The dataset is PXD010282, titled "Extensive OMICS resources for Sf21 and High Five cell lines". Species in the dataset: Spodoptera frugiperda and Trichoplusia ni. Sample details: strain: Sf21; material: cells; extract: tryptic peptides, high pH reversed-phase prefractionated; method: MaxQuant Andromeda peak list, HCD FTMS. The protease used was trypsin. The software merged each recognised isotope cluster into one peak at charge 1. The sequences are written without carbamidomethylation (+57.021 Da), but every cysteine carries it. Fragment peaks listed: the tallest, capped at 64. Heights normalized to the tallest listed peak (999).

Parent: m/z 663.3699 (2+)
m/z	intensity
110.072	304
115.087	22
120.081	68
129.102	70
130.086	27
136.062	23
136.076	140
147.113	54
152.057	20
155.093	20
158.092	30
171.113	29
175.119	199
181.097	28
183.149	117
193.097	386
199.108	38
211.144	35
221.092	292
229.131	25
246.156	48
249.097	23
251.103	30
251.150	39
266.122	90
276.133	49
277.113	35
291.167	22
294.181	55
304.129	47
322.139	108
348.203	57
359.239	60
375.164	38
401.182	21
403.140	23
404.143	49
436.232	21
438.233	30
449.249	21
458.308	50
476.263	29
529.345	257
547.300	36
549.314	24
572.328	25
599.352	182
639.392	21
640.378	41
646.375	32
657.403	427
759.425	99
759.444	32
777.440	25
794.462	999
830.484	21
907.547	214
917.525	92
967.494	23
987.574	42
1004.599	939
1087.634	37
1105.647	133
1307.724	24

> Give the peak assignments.
175.12 is y(1), 246.16 is y(2), 359.24 is y(3), 458.31 is y(4), 529.35 is y(5), 657.40 is y(6), 794.46 is y(7), 907.55 is y(8), 1004.60 is y(9), 1105.65 is y(10), 221.09 is b(2), 322.14 is b(3), 967.49 is b(9), 158.09 is y(1)-NH3, 229.13 is y(2)-NH3, 640.38 is y(6)-NH3, 777.44 is y(7)-NH3, 987.57 is y(9)-NH3, 1087.63 is y(10)-H2O, 304.13 is b(3)-H2O, 401.18 is b(4)-H2O, 193.10 is a(2), 171.11 is int(AV), 181.10 is int(TP-H2O), 183.15 is int(PL-CO), 199.11 is int(TP), 211.14 is int(PL), 251.15 is int(LH), 266.12 is int(HQ), 348.20 is int(PLH), 436.23 is int(HQAV), 449.25 is int(TPLH), 476.26 is int(PLHQ), 547.30 is int(PLHQA), 110.07 is Imm-H, 136.08 is Imm-Y

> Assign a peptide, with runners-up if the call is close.
1. GYTPLHQAVIAR, 99%

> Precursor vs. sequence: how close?
The expected m/z is 663.3699, making the error +0.1 ppm.